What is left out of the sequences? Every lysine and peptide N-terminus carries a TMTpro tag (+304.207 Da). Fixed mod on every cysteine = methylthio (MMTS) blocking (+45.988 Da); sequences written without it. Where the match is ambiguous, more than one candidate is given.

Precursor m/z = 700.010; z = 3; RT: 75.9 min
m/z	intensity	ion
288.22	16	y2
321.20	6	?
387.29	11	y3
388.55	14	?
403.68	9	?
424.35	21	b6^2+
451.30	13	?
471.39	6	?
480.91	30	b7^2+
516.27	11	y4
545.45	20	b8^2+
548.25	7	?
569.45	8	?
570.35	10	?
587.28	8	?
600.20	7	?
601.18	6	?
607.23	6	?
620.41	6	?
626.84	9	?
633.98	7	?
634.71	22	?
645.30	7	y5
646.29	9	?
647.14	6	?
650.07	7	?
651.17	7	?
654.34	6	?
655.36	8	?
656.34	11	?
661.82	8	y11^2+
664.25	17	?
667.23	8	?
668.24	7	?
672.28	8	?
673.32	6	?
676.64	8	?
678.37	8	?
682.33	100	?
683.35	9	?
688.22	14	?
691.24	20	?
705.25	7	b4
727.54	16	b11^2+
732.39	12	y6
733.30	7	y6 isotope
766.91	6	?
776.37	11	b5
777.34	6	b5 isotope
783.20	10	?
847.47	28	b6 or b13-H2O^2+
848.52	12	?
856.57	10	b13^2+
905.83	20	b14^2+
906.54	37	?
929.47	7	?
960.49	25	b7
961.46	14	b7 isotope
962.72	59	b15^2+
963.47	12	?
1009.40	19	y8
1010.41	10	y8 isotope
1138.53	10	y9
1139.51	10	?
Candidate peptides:
* ADDVAAIECQSEEVIR - 99%
Modifications: only the fixed ones | Chemical formula: C80[13C]7H145N21[15N]2O32S2 | Calculated mass: 2097.0043 Da | Cleavages seen: 11 of 15 | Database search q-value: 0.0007

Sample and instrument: Organism of origin: Homo sapiens. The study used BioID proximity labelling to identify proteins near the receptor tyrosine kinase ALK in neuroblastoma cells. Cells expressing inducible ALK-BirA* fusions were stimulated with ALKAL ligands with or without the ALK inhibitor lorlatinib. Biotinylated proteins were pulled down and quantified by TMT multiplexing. Sample details: strain: neuroblastoma cell line expressing inducible ALK-BirA*; material: cells; extract: streptavidin pull-down of biotinylated proteins. Protease for the digest: trypsin. Recorded with CID fragmentation (instrument: Orbitrap Fusion Lumos). Expect fragment mass errors of up to 0.5 m/z.